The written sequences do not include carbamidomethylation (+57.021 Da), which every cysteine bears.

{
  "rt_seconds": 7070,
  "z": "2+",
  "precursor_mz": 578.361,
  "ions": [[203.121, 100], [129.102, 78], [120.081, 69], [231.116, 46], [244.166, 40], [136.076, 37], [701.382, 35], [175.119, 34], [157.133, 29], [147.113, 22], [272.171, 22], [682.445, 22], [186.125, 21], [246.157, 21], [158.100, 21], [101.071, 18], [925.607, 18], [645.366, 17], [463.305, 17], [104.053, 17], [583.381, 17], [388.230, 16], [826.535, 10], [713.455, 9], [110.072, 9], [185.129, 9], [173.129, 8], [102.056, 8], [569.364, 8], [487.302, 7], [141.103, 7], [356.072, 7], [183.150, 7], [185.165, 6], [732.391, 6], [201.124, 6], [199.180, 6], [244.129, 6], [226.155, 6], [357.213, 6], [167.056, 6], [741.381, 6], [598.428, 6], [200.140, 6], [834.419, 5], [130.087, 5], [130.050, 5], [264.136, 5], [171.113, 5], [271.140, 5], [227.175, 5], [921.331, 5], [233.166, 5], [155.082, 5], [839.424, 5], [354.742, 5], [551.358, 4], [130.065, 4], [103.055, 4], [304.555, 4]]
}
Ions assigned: y1 147.113, y2 244.166, y5 598.428, y6 713.455, y7 826.535, y8 925.607, y8 2+ 463.305, b2 231.116, y1-H2O 129.102, y1-NH3 130.087, y2-H2O 226.155, a2 203.121, LDK internal 357.213, immonium M 104.053
Proposed sequence: MVVLDKLLPK
Estimated confidence: secure, 99%
Elemental formula: C54H98N12O13S | Explained intensity: 40% | Bond coverage: 6 of 9 | Protein's organism: Homo sapiens | Observed mass: 1154.707 Da | Residues the ladder does not order: M1-V2, K6-L8

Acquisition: The sample was taken from Homo sapiens. Sample conditions: material: peripheral blood mononuclear cells; treatment: inflammatory stimulation plus dexamethasone; extract: nuclear proteins; method: Q Exactive LC-MS/MS. Proteins were subjected to digestion with trypsin. The fragments were produced by HCD.